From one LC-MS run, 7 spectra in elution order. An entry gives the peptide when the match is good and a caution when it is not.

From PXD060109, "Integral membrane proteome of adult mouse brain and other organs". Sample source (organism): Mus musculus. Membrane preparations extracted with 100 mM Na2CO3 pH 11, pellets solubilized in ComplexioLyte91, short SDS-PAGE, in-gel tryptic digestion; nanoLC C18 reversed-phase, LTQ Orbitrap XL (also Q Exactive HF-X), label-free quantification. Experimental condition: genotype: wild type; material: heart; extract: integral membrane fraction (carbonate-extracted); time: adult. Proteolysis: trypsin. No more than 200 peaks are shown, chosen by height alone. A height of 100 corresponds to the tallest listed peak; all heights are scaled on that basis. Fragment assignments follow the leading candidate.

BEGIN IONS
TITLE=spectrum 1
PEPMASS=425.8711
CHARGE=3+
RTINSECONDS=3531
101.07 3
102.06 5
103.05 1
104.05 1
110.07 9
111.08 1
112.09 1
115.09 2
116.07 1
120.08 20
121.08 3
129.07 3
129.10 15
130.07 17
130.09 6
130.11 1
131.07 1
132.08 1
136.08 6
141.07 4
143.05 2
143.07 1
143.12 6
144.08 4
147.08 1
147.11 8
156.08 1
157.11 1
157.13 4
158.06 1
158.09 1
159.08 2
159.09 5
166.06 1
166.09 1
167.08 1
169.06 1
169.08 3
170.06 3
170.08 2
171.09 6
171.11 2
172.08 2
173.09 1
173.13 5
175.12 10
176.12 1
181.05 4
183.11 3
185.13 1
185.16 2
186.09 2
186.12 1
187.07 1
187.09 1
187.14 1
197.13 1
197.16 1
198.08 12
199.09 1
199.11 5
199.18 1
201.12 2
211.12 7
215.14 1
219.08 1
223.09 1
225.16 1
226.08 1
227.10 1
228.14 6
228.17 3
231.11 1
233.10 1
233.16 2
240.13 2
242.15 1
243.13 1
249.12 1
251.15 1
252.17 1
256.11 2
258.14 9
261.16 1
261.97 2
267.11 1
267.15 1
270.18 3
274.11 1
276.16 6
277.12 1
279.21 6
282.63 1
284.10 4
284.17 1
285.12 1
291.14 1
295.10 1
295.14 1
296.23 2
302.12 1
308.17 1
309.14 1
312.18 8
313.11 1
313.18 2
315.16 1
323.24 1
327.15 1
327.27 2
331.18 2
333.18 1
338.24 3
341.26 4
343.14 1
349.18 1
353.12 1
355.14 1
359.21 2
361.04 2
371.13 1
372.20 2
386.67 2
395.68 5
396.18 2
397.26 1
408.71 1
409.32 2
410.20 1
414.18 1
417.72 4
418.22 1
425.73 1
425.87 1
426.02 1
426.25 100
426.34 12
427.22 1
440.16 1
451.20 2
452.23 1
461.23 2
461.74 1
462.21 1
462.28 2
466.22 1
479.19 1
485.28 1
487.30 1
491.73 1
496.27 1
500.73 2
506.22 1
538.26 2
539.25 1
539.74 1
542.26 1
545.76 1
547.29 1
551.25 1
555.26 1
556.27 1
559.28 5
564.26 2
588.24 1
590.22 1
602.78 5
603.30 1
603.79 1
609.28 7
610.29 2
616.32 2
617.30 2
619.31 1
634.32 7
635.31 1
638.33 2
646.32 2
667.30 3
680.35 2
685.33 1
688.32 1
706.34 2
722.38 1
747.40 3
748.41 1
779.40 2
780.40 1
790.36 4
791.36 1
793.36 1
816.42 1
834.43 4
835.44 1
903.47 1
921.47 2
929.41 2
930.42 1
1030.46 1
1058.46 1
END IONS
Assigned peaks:
102.06	immonium E
112.09	immonium R-NH3
129.10	y1-H2O
130.09	y1-NH3
130.11	y1-H2O isotope
141.07	a2
147.11	y1
159.09	immonium W
169.06	b2
187.09	y3-H2O^2
258.14	y2-H2O
276.16	y2
327.15	a3
355.14	b3
371.13	internal D[Dehydrated]WS
408.71	y7-H2O^2
417.72	y7^2
418.22	y7^2 isotope
425.87	prec^3
452.23	y8-H2O^2
461.23	y8^2
461.74	y8^2 isotope
491.73	b9-H2O^2
500.73	b9^2
545.76	y9-NH3^2
602.78	y10^2
634.32	y5
635.31	y5 isotope
747.40	y6
748.41	y6 isotope
816.42	y7-H2O
834.43	y7
835.44	y7 isotope
921.47	y8
Interpretation: AD[Dehydrated]WSSLSRDEK
Confidence: 0.80
Could also be: another sequence or form, 0.20
Neutral mass: 1274.591 Da

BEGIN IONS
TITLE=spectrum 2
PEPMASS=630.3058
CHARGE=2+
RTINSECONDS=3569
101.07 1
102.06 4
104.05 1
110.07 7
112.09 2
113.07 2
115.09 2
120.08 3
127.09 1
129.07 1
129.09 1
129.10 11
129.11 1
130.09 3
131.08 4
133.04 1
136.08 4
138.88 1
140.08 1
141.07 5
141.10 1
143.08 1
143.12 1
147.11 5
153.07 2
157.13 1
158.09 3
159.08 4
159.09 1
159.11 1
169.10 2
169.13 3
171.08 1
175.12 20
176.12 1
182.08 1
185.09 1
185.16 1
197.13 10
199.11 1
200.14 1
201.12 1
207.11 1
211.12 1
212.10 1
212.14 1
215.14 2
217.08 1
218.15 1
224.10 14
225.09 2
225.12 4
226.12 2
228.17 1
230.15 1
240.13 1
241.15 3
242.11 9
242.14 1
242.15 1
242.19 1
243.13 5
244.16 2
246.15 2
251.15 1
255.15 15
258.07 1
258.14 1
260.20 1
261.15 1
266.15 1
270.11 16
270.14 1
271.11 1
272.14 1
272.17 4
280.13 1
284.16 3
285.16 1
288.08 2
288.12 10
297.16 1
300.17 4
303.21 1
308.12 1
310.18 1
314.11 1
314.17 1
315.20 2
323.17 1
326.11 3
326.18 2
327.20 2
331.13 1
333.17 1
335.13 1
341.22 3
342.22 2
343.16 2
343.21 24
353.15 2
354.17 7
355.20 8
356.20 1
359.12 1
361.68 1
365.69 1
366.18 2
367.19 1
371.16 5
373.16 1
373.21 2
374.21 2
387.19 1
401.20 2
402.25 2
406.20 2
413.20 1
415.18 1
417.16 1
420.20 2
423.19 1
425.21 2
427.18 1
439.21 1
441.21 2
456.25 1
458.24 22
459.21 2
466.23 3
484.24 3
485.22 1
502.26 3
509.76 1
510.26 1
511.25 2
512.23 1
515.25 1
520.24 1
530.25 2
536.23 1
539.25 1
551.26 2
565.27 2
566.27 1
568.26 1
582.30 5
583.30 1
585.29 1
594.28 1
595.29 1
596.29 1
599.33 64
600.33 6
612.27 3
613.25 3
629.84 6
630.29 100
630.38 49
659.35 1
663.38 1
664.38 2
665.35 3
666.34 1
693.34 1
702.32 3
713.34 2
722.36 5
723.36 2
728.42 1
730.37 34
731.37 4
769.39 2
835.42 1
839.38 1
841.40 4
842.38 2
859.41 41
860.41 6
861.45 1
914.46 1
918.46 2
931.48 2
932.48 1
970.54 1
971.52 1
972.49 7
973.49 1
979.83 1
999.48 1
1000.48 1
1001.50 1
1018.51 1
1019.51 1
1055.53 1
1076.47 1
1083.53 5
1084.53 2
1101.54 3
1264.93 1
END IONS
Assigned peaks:
101.07	immonium Q
102.06	immonium E
104.05	immonium M
112.09	immonium R-NH3
129.11	immonium R
131.08	a2
141.07	b2-H2O
158.09	y1-NH3
159.08	b2
175.12	y1
176.12	y1 isotope
215.14	internal T[Formyl]I-CO
217.08	internal ST[Formyl]
225.12	internal T[Formyl]I-H2O
226.12	internal PQ
243.13	internal T[Formyl]I
246.15	y2
270.11	b3-H2O
271.11	b3-H2O isotope
288.12	b3
300.17	y5^2
365.69	y6^2
373.21	a4
401.20	b4
459.21	internal ST[Formyl]IE
485.22	internal MPQQ
512.23	b5-H2O
530.25	b5
582.30	y5-NH3
583.30	y5-NH3 isotope
599.33	y5
600.33	y5 isotope
713.34	y6-NH3
730.37	y6
731.37	y6 isotope
841.40	y7-H2O
842.38	y7-NH3
859.41	y7
860.41	y7 isotope
972.49	y8
1083.53	y9-H2O
1084.53	y9-H2O isotope
1101.54	y9
Interpretation: AST[Formyl]IEMPQQAR
Confidence: 0.90
Modifications: formylation on T3
Chemical formula: C51H86N16O19S
Bonds covered: 7 of 10
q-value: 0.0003
Neutral mass: 1258.597 Da

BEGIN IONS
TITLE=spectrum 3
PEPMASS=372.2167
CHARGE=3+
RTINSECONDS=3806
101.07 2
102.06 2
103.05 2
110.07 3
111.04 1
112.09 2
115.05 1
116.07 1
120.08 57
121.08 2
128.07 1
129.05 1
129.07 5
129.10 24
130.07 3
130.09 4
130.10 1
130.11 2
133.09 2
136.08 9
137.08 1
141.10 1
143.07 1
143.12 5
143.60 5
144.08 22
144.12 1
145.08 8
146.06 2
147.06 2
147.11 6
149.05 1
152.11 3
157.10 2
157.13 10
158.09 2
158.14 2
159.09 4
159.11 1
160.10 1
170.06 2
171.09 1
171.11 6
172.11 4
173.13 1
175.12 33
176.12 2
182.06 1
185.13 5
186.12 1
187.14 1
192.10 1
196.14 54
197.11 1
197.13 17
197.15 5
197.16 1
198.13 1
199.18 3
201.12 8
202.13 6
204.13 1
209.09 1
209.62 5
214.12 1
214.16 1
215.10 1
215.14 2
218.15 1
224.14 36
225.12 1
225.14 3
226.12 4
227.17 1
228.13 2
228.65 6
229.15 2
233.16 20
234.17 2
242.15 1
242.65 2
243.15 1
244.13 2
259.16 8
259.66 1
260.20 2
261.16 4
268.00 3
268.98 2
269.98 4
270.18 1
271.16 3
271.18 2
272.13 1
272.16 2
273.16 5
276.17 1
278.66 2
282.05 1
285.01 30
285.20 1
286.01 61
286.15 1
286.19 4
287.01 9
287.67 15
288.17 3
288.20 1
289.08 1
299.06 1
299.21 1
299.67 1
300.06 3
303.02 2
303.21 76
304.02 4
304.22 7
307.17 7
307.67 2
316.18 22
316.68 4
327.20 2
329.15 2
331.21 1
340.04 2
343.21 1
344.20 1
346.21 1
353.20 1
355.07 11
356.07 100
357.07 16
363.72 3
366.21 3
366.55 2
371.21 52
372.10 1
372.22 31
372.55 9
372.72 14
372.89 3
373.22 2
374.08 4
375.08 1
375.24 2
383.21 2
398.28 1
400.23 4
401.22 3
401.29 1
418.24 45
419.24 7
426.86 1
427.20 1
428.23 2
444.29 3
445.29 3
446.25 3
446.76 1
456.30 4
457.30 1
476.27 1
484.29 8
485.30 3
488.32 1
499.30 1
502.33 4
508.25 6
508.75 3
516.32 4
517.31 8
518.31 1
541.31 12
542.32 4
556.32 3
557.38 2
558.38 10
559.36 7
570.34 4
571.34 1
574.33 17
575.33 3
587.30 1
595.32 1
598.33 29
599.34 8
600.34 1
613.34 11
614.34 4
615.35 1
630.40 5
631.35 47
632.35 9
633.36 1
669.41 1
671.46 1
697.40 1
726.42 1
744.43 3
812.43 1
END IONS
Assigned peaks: no ion series assigned
Interpretation: no confident match
Neutral mass: 1113.628 Da

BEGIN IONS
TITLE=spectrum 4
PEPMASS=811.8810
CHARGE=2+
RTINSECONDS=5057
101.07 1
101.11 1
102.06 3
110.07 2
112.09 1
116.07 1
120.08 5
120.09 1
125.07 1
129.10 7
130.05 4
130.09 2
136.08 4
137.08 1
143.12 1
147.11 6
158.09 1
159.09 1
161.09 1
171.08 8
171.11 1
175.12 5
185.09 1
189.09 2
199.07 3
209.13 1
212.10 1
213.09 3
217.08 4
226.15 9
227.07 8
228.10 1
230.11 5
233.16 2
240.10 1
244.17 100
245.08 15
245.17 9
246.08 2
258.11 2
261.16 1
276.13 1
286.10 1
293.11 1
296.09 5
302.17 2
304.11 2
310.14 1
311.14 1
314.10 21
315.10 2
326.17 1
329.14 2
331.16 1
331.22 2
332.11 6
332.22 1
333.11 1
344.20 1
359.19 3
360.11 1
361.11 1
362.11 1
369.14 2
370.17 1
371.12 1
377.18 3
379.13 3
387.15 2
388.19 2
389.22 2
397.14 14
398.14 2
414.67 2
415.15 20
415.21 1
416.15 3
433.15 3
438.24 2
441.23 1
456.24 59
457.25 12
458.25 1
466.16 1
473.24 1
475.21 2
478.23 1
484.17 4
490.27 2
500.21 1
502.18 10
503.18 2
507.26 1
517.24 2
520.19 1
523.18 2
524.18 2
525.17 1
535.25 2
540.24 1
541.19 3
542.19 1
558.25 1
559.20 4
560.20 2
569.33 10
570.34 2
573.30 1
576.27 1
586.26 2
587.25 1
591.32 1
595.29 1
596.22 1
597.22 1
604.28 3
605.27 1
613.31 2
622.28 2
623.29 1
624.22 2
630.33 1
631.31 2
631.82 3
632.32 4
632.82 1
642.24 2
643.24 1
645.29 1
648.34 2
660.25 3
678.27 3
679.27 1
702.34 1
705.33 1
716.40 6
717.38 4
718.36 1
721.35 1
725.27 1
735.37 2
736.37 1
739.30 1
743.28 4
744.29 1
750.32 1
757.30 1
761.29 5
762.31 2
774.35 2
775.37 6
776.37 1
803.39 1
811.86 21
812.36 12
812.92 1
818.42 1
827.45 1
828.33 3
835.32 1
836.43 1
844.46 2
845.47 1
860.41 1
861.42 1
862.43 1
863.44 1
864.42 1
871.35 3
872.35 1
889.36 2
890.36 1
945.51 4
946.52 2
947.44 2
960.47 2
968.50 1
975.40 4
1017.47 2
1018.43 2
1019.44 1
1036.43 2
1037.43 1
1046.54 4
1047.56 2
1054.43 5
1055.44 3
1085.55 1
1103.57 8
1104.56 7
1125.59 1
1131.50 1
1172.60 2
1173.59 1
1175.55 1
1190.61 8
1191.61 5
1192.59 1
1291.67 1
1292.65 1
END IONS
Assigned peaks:
101.07	immonium Q
101.11	immonium K
102.06	immonium E
120.08	immonium F
129.10	y1-H2O
130.09	y1-NH3
147.11	y1
161.09	internal ST-CO
171.08	internal ST-H2O
185.09	internal PD-CO
189.09	internal ST
212.10	internal TQ-H2O
213.09	internal PD
217.08	a2
226.15	y2-H2O
227.07	b2-H2O
230.11	internal TQ
233.16	internal FI-CO
244.17	y2
245.08	b2
245.17	y2 isotope
246.08	b2 isotope
261.16	internal FI
276.13	internal QF
304.11	a3
310.14	internal PDP
314.10	b3-H2O
315.10	b3-H2O isotope
331.16	internal TTQ
332.11	b3
333.11	b3 isotope
359.19	y3
377.18	internal TQF
389.22	internal QFI
415.15	b4-H2O
416.15	b4-H2O isotope
433.15	b4
438.24	y4-H2O
456.24	y4
457.25	y4 isotope
458.25	y4 2nd isotope
473.24	internal FIPD
478.23	internal TTQF
490.27	internal TQFI
502.18	b5-H2O
503.18	b5-H2O isotope
520.19	b5
559.20	b6-H2O
560.20	b6-H2O isotope
569.33	y5
570.34	y5 isotope
660.25	b7-H2O
678.27	b7
679.27	b7 isotope
716.40	y6
761.29	b8-H2O
844.46	y7
845.47	y7 isotope
889.36	b9-H2O
890.36	b9-H2O isotope
945.51	y8
946.52	y8 isotope
1036.43	b10-H2O
1037.43	b10-H2O isotope
1046.54	y9
1054.43	b10
1055.44	b10 isotope
1085.55	y10-H2O
1103.57	y10
1172.60	y11-H2O
1173.59	y11-H2O isotope
1190.61	y11
1191.61	y11 isotope
1291.67	y12
Interpretation: [Formyl]-SESTSGTTQFIPDPK
Confidence: 0.50
Could also be: S[Formyl]ESTSGTTQFIPDPK, 0.30; another sequence or form, 0.20
Neutral mass: 1621.747 Da

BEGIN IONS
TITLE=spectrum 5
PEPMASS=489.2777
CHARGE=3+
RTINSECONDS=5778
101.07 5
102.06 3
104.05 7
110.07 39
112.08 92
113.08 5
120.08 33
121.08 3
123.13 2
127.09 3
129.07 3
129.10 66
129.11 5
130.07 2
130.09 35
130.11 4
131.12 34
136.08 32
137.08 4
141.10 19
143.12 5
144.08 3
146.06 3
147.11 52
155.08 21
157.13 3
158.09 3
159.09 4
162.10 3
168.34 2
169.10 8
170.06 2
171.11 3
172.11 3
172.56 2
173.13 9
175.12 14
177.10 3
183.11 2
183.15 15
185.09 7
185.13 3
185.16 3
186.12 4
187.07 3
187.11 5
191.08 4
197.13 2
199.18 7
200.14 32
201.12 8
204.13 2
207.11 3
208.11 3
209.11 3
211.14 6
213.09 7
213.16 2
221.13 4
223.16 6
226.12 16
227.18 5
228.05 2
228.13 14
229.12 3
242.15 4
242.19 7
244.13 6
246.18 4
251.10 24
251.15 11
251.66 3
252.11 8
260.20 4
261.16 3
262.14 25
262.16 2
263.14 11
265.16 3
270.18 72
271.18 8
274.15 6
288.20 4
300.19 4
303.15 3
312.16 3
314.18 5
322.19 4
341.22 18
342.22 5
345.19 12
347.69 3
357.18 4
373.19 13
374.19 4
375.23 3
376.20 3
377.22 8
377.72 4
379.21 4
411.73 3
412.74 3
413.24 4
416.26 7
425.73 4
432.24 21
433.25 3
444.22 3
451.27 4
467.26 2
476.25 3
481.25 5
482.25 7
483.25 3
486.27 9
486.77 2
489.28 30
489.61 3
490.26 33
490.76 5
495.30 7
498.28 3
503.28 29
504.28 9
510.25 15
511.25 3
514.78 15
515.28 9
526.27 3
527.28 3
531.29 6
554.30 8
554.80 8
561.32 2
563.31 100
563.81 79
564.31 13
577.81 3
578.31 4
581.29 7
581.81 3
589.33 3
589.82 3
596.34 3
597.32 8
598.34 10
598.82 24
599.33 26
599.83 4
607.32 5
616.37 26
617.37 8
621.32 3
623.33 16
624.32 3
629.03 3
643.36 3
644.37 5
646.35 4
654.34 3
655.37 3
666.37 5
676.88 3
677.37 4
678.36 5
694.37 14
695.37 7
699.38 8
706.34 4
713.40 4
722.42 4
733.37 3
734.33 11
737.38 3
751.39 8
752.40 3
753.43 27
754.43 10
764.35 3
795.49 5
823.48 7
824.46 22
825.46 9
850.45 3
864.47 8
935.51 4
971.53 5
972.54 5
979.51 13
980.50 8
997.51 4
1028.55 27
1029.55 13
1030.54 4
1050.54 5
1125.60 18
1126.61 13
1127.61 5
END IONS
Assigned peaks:
101.07	internal AG-CO
110.07	immonium H
120.08	immonium F
121.08	immonium F isotope
127.09	internal PG-CO
129.07	internal AG
129.10	y1-H2O
130.09	y1-NH3
141.10	internal AP-CO
147.11	y1
155.08	internal PG
157.13	internal LA-CO
169.10	internal AP
171.11	b3^2
185.13	internal LA
200.14	internal K[Formyl]A-CO
201.12	internal LD-CO
223.16	internal HL-CO
226.12	internal APG
228.13	internal K[Formyl]A
229.12	internal LD
242.15	internal LAG
242.19	a2
244.13	y2-H2O
251.15	internal HL
262.14	y2
263.14	y2 isotope
270.18	b2
271.18	b2 isotope
322.19	internal AHL
341.22	b3
342.22	b3 isotope
357.18	internal AGLD
373.19	internal APGF
374.19	internal APGF isotope
375.23	y3
377.22	y7^2
377.72	y7^2 isotope
379.21	internal HLAG
412.74	y8^2
425.73	b8^2
432.24	y4
433.25	y4 isotope
486.27	y9^2
486.77	y9^2 isotope
495.30	b5
503.28	y5
504.28	y5 isotope
510.25	internal PGFAH
511.25	internal PGFAH isotope
514.78	y10^2
515.28	y10^2 isotope
554.30	y11-H2O^2
554.80	y11-H2O^2 isotope
563.31	y11^2
563.81	y11^2 isotope
564.31	y11^2 2nd isotope
598.82	y12^2
599.33	y12^2 isotope
599.83	y12^2 2nd isotope
616.37	y6
617.37	y6 isotope
623.33	internal PGFAHL
676.88	y13^2
713.40	b7
753.43	y7
754.43	y7 isotope
824.46	y8
825.46	y8 isotope
850.45	b8
971.53	y9
972.54	y9 isotope
1028.55	y10
1029.55	y10 isotope
1125.60	y11
1126.61	y11 isotope
1127.61	y11 2nd isotope
Interpretation: IK[Formyl]APGFAHLAGLDK
Confidence: 0.70
Could also be: [Formyl]-IKAPGFAHLAGLDK, 0.15
Neutral mass: 1464.811 Da

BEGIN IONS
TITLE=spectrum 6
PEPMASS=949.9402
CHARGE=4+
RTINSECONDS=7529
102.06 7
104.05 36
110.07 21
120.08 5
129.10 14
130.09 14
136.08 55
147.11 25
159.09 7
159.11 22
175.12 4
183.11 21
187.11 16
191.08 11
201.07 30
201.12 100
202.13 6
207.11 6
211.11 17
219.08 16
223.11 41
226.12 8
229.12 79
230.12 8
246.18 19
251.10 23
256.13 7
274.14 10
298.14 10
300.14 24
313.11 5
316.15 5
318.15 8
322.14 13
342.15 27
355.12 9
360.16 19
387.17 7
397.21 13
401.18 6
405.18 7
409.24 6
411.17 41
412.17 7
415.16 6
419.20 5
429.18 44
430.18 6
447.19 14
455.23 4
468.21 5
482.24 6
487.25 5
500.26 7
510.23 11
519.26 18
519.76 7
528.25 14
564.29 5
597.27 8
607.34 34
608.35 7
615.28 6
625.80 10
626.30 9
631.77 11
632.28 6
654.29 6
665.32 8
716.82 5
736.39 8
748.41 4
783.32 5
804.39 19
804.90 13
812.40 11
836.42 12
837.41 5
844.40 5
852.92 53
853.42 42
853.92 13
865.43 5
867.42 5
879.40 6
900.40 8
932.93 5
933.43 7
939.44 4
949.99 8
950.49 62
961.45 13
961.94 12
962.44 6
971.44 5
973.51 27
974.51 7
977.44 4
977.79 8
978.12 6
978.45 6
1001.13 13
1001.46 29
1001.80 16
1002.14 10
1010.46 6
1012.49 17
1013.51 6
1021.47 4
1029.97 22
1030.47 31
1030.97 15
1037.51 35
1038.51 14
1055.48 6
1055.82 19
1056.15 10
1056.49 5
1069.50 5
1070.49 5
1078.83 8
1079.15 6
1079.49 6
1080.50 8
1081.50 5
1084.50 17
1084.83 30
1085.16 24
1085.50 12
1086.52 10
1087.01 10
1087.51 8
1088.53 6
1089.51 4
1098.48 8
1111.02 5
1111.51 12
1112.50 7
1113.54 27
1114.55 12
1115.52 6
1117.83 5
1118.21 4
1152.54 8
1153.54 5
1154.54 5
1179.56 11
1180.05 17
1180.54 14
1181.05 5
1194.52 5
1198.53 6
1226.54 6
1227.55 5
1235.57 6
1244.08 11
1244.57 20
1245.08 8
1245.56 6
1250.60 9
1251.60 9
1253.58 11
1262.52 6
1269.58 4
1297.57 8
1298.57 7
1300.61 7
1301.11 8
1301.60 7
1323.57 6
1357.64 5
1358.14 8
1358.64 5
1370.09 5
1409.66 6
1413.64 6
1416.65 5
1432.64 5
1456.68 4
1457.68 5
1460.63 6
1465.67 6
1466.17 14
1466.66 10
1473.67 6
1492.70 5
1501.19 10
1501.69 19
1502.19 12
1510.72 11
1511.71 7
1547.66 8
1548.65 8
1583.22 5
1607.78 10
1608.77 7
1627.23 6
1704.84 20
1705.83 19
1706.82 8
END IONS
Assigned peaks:
102.06	a1
104.05	immonium M
110.07	immonium H
120.08	immonium F
129.10	y1-H2O
130.09	y1-NH3
136.08	immonium Y
147.11	y1
159.09	immonium W
159.11	internal SV-CO
187.11	internal SV
191.08	internal MS-CO
201.07	internal MS-H2O
201.12	a2
202.13	a2 isotope
211.11	b2-H2O
219.08	internal MS
229.12	b2
230.12	b2 isotope
246.18	y2
300.14	internal VMS-H2O
318.15	internal VMS
322.14	internal YAS
342.15	b3-H2O
355.12	internal HGC[Carbamidomethyl]
360.16	b3
409.24	y3
419.20	a4
429.18	b4-H2O
430.18	b4-H2O isotope
447.19	b4
528.25	b5-H2O
607.34	y5
608.35	y5 isotope
625.80	y10^2
626.30	y10^2 isotope
736.39	y6
804.39	y13^2
804.90	y13^2 isotope
844.40	y14-NH3^2
852.92	y14^2
853.42	y14^2 isotope
853.92	y14^2 2nd isotope
865.43	y7
867.42	y21^3
932.93	y15^2
933.43	y15^2 isotope
961.45	y16^2
961.94	y16^2 isotope
962.44	y16^2 2nd isotope
977.44	b25^3
977.79	b25^3 isotope
978.12	b25^3 2nd isotope
978.45	b25^3 3rd isotope
1012.49	y8
1013.51	y8 isotope
1021.47	y17-NH3^2
1029.97	y17^2
1030.47	y17^2 isotope
1030.97	y17^2 2nd isotope
1086.52	y18^2
1087.01	y18^2 isotope
1087.51	y18^2 2nd isotope
1113.54	y9
1114.55	y9 isotope
1179.56	y19^2
1235.57	y20-NH3^2
1244.08	y20^2
1244.57	y20^2 isotope
1245.08	y20^2 2nd isotope
1250.60	y10
1251.60	y10 isotope
1300.61	y21^2
1301.11	y21^2 isotope
1301.60	y21^2 2nd isotope
1357.64	y22^2
1358.14	y22^2 isotope
1358.64	y22^2 2nd isotope
1413.64	y11
1456.68	b25-H2O^2
1465.67	b25^2
1466.17	b25^2 isotope
1466.66	b25^2 2nd isotope
1492.70	y12-H2O
1510.72	y12
1511.71	y12 isotope
1607.78	y13
1608.77	y13 isotope
1704.84	y14
1705.83	y14 isotope
1706.82	y14 2nd isotope
Interpretation: EVMSVP[Oxidation]YASTNLEWLHGC[Carbamidomethyl]PPPYHTFEEPTYVK picked at isotope +2
Confidence: 0.95
Modifications: oxidation on P6 and carbamidomethylation on C18
Chemical formula: C174H248N40O52S2
Bonds covered: 24 of 31
Neutral mass: 3795.732 Da (M+2 peak)

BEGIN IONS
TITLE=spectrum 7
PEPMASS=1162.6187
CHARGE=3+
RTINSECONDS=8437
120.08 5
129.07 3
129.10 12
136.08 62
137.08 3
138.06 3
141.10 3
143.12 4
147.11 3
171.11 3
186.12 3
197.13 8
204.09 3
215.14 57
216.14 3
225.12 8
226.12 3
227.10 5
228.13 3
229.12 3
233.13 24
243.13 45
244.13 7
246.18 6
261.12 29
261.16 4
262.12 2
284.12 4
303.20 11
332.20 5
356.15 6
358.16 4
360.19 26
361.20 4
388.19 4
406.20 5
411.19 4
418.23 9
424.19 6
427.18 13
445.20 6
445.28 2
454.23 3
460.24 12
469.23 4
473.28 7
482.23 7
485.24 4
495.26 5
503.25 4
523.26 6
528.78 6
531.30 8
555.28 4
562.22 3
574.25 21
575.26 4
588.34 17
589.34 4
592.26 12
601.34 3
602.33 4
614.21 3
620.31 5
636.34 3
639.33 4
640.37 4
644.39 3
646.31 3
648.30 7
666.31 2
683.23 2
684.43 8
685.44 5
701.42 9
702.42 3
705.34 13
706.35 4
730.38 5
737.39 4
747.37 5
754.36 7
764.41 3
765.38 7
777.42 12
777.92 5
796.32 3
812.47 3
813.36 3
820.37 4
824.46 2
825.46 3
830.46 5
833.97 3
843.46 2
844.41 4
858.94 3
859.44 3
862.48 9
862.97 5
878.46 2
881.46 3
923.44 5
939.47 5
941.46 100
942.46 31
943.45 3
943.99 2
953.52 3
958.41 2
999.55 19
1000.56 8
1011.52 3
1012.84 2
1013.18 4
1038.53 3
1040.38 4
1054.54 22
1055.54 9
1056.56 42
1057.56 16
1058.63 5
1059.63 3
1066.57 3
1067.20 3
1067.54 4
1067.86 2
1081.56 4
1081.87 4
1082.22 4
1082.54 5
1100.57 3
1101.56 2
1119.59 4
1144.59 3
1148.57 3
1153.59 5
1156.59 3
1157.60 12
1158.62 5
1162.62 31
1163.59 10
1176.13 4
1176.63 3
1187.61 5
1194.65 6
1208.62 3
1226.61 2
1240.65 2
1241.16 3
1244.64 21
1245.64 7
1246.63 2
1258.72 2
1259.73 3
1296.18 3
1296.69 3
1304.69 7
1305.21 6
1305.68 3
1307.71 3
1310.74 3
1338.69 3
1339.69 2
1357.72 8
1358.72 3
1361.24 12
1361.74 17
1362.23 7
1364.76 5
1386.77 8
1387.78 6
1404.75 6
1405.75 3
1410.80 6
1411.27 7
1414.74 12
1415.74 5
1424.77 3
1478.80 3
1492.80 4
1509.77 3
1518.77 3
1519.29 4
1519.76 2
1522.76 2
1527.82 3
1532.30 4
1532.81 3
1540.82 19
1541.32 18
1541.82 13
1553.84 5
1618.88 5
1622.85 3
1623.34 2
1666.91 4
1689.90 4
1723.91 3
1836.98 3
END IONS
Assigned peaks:
136.08	immonium Y
137.08	immonium Y isotope
143.12	internal LG-CO
171.11	internal LG
215.14	a2
216.14	a2 isotope
225.12	b2-H2O
227.10	internal PE
228.13	internal LN
229.12	internal LD
233.13	internal YP-CO
243.13	b2
261.12	internal YP
262.12	internal YP isotope
303.20	y2
356.15	internal PEE
360.19	internal PYV
388.19	b3-H2O
406.20	b3
418.23	y3
424.19	internal YPY
469.23	internal PEEL
473.28	internal PYVI
485.24	b4-H2O
503.25	b4
523.26	internal YPYV
528.78	y9^2
555.28	internal PTLNE
588.34	y5
589.34	y5 isotope
648.30	b5-H2O
666.31	b5
701.42	y6
702.42	y6 isotope
730.38	internal PYVIQE
737.39	a6
747.37	b6-H2O
764.41	y14^2
765.38	b6
830.46	y7
878.46	b7
1056.56	y9
1057.56	y9 isotope
1119.59	y20^2
1157.60	y10
1162.62	prec^3
1176.13	y21^2
1176.63	y21^2 isotope
1244.64	y11
1245.64	y11 isotope
1296.18	y23-NH3^2
1296.69	y23-NH3^2 isotope
1304.69	y23^2
1357.72	y12
1358.72	y12 isotope
1361.24	y24^2
1361.74	y24^2 isotope
1362.23	y24^2 2nd isotope
1404.75	b11
1405.75	b11 isotope
1414.74	y13
1415.74	y13 isotope
1527.82	y14
1532.30	y27-NH3^2
1532.81	y27-NH3^2 isotope
1540.82	y27^2
1541.32	y27^2 isotope
1541.82	y27^2 2nd isotope
Interpretation: EIYPYVIQELRPTLNELGISTPEELGLDK[Carbamidomethyl]V
Confidence: 0.65
Could also be: EIYPYVIQELRPTLNELGISTPEELGLD[Carbamidomethyl]KV, 0.05; another sequence or form, 0.30
Neutral mass: 3484.834 Da